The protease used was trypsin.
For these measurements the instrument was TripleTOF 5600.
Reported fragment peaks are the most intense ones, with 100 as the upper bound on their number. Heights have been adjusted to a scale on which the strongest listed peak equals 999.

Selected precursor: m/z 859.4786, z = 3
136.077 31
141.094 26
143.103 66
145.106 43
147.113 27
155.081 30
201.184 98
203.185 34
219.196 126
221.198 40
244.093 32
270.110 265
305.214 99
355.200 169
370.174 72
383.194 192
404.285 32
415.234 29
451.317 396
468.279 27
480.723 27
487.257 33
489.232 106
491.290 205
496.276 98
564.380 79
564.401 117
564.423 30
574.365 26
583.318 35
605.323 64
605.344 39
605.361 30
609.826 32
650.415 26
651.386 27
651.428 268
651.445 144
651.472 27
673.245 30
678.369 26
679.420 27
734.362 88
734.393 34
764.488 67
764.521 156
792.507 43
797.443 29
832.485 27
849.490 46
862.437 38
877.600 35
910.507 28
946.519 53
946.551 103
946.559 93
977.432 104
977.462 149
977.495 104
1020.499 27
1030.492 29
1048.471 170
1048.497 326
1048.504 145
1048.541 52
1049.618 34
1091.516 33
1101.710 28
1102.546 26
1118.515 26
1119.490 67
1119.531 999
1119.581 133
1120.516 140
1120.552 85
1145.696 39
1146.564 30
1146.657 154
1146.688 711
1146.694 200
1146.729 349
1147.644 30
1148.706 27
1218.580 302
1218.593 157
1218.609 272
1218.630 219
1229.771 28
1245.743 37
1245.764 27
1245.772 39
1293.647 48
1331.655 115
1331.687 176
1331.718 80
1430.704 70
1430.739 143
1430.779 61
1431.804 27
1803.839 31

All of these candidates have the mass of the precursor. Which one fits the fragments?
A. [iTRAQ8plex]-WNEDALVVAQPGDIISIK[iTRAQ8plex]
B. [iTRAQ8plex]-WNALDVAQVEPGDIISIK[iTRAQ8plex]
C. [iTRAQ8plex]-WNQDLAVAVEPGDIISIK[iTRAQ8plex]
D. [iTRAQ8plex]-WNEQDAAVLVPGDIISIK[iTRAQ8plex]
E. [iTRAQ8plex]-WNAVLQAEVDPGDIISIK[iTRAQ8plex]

It's D: [iTRAQ8plex]-WNEQDAAVLVPGDIISIK[iTRAQ8plex].

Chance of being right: 0.99
Ions assigned: 1119.531 = b7; 451.317 = y1; 1048.497 = b6; 1218.609 = b8; 651.428 = y3; 270.110 = internal PGD; 491.290 = b1; 1146.694 = y8; 383.194 = internal PGDI; 1331.687 = b9; 764.521 = y4; 977.462 = b5; 1430.739 = b10; 564.401 = y2; 305.214 = intact tag; 496.276 = internal PGDII; 849.490 = y14-NH3++; 1245.772 = y9; 605.344 = b2; 862.437 = b4; 877.600 = y5; 1030.492 = b6-H2O; 1020.499 = a6